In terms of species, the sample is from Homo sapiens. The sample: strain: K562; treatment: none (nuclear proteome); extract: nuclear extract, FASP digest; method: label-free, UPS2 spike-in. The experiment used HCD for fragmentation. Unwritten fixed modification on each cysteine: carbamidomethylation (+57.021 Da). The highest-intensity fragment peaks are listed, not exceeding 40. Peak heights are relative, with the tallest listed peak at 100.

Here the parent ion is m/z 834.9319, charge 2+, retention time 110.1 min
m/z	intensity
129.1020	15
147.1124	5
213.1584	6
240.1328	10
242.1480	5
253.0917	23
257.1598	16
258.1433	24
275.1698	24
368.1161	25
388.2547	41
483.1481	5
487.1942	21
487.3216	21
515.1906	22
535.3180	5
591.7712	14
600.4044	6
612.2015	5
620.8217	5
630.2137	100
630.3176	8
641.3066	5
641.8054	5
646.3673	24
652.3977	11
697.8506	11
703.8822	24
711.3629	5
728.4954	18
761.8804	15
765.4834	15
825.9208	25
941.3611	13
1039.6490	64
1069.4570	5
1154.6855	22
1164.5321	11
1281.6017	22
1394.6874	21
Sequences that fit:
1) FDDHDPVDKIVLQK, probability 0.99
Modified residues: none
Chemical formula: C75H117N19O24
Theoretical neutral mass: 1667.8519 Da
Intensity explained: 93%
Backbone bonds with an ion: 10 of 13
Protein: Heterogeneous nuclear ribonucleoproteins A2/B1 (HNRNPA2B1, P22626)
Location: 160-173
Organism: Homo sapiens
Peak annotations:
- 129.1020: y1-H2O
- 147.1124: y1
- 213.1584: internal IV
- 242.1480: internal LQ
- 253.0917: internal DH
- 257.1598: y2-H2O
- 258.1433: y2-NH3
- 275.1698: y2
- 368.1161: internal DDH
- 388.2547: y3
- 483.1481: internal DDHD
- 487.1942: a4
- 487.3216: y4
- 515.1906: b4
- 591.7712: b10++
- 600.4044: y5
- 612.2015: b5-H2O
- 630.2137: b5
- 641.3066: b11++
- 641.8054: b11++ M+1
- 646.3673: y11++
- 652.3977: internal PVDKIV
- 697.8506: b12++
- 703.8822: y12++
- 728.4954: y6
- 761.8804: b13++
- 825.9208: precursor-H2O++
- 941.3611: b8
- 1039.6490: y9
- 1069.4570: b9
- 1154.6855: y10
- 1164.5321: b10-H2O
- 1281.6017: b11
- 1394.6874: b12